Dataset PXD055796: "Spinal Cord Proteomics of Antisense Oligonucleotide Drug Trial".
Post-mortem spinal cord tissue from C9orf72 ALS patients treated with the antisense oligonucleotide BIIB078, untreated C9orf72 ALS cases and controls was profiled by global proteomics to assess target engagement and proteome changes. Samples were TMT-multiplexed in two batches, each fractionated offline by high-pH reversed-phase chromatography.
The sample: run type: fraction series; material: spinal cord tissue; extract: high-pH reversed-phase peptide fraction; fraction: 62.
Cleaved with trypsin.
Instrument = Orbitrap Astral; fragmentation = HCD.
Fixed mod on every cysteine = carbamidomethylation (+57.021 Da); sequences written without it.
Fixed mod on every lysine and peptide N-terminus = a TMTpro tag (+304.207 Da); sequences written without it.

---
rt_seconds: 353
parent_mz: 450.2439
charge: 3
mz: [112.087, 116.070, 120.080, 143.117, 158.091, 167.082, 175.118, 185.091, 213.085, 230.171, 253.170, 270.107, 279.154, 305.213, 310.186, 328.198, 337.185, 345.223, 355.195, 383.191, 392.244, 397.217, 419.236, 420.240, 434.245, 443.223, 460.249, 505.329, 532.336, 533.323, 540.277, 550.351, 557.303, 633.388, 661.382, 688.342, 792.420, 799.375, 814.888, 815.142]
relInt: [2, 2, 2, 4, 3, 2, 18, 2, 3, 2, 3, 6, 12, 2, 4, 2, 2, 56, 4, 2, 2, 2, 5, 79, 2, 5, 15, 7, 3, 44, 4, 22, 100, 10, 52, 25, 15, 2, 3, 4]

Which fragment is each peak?
175.118 -> y1+, 345.223 -> y3+, 460.249 -> y4+, 557.303 -> y5+, 279.154 -> y5++, 688.342 -> y6+, 420.240 -> b1+, 533.323 -> b2+, 661.382 -> b3+, 792.420 -> b4+, 158.091 -> y1-NH3+, 328.198 -> y3-NH3+, 443.223 -> y4-NH3+, 540.277 -> y5-NH3+, 799.375 -> y7-NH3+, 392.244 -> a1+, 505.329 -> a2+, 633.388 -> a3+, 185.091 -> int PD-CO, 213.085 -> int PD, 270.107 -> int PDG, 383.191 -> int PDGI, 112.087 -> imm(R-NH3), 305.213 -> cleaved tag

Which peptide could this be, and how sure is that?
{"DIQMPDGIR": "99%"}

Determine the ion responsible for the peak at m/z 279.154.
Identity of m/z 279.154: y5++ - the last 5 residues (PDGIR), charge 2+.